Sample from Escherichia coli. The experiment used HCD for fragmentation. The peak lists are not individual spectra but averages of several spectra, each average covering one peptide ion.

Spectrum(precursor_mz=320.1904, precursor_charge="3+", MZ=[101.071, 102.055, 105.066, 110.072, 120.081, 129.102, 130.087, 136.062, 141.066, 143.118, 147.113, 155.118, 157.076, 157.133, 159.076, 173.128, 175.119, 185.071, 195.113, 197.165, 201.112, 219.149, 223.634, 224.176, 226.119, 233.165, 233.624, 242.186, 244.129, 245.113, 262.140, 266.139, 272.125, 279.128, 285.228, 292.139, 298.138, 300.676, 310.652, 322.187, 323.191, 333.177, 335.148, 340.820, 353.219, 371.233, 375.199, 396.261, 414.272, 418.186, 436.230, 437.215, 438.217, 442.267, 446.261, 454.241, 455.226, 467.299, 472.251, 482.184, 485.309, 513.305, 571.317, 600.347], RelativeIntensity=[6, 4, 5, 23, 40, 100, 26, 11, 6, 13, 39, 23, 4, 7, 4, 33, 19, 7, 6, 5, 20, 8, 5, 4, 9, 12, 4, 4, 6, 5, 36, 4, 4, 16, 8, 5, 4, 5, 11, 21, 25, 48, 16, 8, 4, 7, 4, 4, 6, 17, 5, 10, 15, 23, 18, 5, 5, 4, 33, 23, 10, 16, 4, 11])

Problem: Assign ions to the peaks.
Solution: 147.11 is y1 +K, 262.14 is y2 +D, 333.18 is y3 +A, 446.26 is y4 +L, 223.63 is y4++, 242.19 is b2 +KI, 371.23 is b3 +E, 442.27 is b4 +A, 513.31 is b5 +A, 129.10 is y1-H2O, 130.09 is y1-NH3, 244.13 is y2-H2O, 245.11 is y2-NH3, 224.18 is b2-H2O, 353.22 is b3-H2O, 414.27 is a4, 485.31 is a5, 272.13 is EAA internal, 102.06 is Imm-E

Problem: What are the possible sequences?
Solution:
  KIEAALADK (prob. 99%)